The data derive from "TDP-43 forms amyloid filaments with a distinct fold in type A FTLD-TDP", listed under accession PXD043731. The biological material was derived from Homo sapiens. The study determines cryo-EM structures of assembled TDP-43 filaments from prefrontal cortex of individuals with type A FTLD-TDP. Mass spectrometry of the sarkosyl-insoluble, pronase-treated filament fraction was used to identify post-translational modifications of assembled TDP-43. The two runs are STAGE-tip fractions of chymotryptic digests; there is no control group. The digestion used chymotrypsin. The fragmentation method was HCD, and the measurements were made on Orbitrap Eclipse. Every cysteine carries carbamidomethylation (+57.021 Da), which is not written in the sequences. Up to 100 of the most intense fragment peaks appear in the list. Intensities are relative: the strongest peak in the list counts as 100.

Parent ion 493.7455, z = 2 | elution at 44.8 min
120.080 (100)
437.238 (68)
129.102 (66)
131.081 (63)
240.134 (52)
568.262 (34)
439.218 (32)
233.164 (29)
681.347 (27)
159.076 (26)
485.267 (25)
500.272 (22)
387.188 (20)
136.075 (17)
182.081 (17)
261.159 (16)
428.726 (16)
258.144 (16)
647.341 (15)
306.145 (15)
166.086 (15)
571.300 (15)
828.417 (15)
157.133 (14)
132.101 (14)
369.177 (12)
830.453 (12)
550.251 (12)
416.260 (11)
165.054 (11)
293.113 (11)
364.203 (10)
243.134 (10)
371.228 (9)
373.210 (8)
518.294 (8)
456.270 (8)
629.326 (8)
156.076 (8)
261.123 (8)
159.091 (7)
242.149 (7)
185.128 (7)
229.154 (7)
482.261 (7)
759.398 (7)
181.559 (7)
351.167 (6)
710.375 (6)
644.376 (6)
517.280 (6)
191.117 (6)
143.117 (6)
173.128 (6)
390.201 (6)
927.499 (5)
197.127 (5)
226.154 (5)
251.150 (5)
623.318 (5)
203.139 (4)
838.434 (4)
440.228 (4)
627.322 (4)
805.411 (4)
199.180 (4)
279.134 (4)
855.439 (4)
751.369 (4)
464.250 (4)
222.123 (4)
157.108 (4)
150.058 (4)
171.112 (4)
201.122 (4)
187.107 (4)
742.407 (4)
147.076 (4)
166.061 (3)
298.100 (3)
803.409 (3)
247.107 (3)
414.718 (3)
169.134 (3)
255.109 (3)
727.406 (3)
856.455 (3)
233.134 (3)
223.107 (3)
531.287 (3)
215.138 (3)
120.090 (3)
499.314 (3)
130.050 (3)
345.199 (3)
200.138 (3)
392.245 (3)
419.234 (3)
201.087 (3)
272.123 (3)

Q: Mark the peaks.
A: y1 +Y = 182.081, y3 +KE = 439.218, y4 +E = 568.262, y5 +L = 681.347, y6 +F = 828.417, y6 2+ = 414.718, b2 +SA = 159.076, b3 +F = 306.145, b4 +L = 419.234, b7 +EKE = 805.411, y2-H2O = 293.113, y4-H2O = 550.251, a2 = 131.081, internal EKE-H2O = 369.177, internal LEK = 371.228, internal EKE = 387.188, internal FLE = 390.201, internal LEKE = 500.272, immonium F = 120.080, immonium Y = 136.075

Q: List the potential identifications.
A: SAFLEKEY, probability 95%

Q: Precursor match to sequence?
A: Using the theoretical m/z of 493.7451, one obtains an error of +0.8 ppm.

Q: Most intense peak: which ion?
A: Assignment for m/z 120.080: immonium F, i.e. the immonium ion of phenylalanine.

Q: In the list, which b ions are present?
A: b2, b3, b4 and b7.